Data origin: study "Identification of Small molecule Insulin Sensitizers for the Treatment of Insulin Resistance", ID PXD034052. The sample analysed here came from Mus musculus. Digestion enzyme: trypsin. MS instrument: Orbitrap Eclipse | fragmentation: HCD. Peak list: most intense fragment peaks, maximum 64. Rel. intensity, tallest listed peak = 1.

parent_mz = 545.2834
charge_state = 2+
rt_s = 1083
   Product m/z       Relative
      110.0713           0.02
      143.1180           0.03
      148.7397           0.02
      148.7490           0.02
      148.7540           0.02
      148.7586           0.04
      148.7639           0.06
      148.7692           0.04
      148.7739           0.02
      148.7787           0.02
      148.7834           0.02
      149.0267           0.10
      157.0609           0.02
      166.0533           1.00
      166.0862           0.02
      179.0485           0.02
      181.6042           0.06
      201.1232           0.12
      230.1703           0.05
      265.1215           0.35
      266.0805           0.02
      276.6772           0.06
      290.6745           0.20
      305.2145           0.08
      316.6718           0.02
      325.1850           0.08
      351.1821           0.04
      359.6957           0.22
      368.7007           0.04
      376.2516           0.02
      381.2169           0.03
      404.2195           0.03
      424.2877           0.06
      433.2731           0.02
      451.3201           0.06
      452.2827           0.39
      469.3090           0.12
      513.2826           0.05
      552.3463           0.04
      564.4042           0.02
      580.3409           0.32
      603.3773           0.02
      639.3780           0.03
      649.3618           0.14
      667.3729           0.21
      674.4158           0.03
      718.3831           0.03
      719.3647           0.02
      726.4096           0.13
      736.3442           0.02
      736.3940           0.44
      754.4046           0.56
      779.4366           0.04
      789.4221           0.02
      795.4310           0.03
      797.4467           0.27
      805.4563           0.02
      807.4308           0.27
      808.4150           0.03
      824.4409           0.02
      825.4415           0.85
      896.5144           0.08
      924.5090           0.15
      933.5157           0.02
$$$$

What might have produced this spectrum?
[+304.2071]-FQSSAVM[+15.9949] (prob. 99%)

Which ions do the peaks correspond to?
  166.0533 y1
  201.1232 y2-CH4SO
  265.1215 y2
  305.2145 tag ion
  424.2877 a1
  452.2827 b1
  513.2826 precursor-CH4SO^2
  552.3463 a2
  580.3409 b2
  639.3780 a3
  649.3618 b3-H2O
  667.3729 b3
  726.4096 a4
  736.3940 b4-H2O
  754.4046 b4
  797.4467 a5
  807.4308 b5-H2O
  808.4150 b5-NH3
  825.4415 b5
  896.5144 a6
  924.5090 b6

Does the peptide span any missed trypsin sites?
Missed sites: 0.

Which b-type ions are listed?
b1, b2, b3, b4, b5 and b6.

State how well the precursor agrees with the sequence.
The m/z should be 545.2821 in theory, so the error is +2.3 ppm.